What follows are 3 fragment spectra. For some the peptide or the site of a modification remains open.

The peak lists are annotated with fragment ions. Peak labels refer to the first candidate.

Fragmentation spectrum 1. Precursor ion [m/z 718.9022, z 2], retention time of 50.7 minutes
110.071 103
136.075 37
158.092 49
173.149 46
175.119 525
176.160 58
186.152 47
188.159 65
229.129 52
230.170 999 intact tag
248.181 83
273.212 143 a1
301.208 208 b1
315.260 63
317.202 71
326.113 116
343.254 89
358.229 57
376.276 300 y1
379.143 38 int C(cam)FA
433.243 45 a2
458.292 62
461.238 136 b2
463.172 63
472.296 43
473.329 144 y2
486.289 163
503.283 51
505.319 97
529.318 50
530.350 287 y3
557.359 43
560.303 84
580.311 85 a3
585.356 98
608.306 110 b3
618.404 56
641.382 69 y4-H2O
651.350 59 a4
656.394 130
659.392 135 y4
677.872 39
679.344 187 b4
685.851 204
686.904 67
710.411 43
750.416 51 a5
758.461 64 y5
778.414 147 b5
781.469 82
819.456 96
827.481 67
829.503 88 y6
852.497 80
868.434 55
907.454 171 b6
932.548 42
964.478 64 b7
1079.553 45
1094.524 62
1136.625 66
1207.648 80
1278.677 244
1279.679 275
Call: (tmt)-AC(cam)FAVEGPK(tmt)
Chance of being right: 0.99
Runners-up: none
Taxon: Bos taurus; Residues the ladder does not order: none

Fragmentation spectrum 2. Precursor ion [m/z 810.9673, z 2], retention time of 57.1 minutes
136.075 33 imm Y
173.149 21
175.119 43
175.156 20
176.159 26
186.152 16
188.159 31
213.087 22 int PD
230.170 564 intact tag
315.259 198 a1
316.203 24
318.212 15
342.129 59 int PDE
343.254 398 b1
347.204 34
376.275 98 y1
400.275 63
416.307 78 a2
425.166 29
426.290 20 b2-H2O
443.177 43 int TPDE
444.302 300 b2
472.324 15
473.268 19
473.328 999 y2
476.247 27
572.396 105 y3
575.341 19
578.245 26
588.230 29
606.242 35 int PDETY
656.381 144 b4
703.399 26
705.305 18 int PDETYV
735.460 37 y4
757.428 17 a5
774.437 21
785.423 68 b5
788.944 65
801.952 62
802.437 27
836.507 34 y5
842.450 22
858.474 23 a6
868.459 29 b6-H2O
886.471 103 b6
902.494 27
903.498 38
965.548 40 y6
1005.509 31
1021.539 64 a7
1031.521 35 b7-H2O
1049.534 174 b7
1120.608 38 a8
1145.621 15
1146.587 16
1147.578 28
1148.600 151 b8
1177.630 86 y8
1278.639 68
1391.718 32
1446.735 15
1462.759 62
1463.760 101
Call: (tmt)-LTPDETYVPK(tmt)
Chance of being right: 0.99
Runners-up: none
Taxon: Bos taurus; Residues the ladder does not order: P3-D4

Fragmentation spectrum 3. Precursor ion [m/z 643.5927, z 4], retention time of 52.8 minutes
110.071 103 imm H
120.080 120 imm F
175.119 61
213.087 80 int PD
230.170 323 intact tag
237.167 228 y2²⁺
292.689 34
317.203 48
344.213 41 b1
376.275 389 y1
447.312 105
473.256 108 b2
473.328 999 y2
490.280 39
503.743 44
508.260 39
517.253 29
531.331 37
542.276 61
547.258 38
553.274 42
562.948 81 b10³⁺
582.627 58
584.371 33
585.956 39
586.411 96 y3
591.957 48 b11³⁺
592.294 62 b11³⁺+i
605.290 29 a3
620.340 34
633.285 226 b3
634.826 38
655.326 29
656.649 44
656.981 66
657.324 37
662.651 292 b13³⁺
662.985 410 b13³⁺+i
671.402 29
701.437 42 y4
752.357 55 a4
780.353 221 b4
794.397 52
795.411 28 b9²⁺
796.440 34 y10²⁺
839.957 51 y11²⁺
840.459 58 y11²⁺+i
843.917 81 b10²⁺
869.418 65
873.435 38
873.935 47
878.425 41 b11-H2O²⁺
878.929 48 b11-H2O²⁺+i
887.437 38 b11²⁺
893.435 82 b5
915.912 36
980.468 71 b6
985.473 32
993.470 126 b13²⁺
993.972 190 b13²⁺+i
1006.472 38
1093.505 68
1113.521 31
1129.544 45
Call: (tmt)-NEC(cam)FLSHK(tmt)DD(-h2o)SPDLPK(tmt)
Chance of being right: 0.65
Runners-up: (tmt)-NEC(cam)FLSHK(tmt)DDS(-h2o)PDLPK(tmt) 0.15; (tmt)-NEC(cam)FLSHK(tmt)D(-h2o)DSPDLPK(tmt) 0.10
Positional isomers that this scan does not fully resolve.
Taxon: Bos taurus

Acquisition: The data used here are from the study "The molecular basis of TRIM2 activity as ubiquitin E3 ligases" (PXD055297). The study's record names Homo sapiens and Mus musculus. The study identifies ubiquitination substrates of the E3 ligase TRIM2 with ubiquitin-specific proximity labelling and TMT proteomics in transfected HEK293-T cells, maps TMEM106B ubiquitination sites and interactors, and profiles the full proteome of wild type versus TRIM2/TRIM3 double knockout mouse stem cell-derived neurons. The sample: method: TMT isobaric labelling, high pH reversed-phase fractionation, nanoLC-MS/MS DDA; fraction: fraction 11. Proteolysis was carried out with trypsin. Fragmentation: HCD.